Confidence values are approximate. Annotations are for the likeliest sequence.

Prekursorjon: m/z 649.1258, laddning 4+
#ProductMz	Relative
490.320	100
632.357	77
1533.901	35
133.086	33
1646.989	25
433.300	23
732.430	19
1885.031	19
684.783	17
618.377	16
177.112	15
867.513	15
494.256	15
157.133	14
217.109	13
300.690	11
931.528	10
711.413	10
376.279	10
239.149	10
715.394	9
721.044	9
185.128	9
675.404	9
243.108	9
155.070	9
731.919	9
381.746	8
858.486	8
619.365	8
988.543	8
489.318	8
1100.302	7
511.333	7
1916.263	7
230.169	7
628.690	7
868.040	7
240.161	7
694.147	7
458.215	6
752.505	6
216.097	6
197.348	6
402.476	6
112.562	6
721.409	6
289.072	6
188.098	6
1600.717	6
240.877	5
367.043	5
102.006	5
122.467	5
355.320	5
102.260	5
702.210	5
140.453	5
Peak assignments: 376.279 = y1 +K[TMT6plex] | 433.300 = y2 +G | 490.320 = y3 +G | 618.377 = y4 +Q | 732.430 = y5 +N | 185.128 = b2 +AL | 1533.901 = b12 | 1646.989 = b13 +L | 867.513 = b14++ +S | 931.528 = b15++ +Q | 988.543 = b16++ +N | 715.394 = y5-NH3 | 157.133 = a2 | 243.108 = internal QGG | 230.169 = tag ion
Possible sequences: {"ALPGHLK[TMT6plex]PFETLLSQNQGGK[TMT6plex]": "90%"}
PTMs: a TMT 6/10/11-plex tag on K7 and a TMT 6/10/11-plex tag on K20; Formula: C112[13C]8H195N29[15N]2O32; Theoretical neutral mass: 2592.4794 Da; Mass error: -2.0 ppm; Share of listed intensity explained: 42%; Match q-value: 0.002; Precursor neutral mass: 2592.474 Da

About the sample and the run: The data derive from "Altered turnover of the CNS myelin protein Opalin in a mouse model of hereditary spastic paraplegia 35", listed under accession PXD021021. The sample was prepared from Mus musculus. Sample details: material: brain myelin; mixed conditions: wild type and FA2H knockout at 6, 13 and 17 months. Proteins were digested with trypsin. Instrument = LTQ Orbitrap Velos. The software merged each recognised isotope cluster into one peak at charge 1.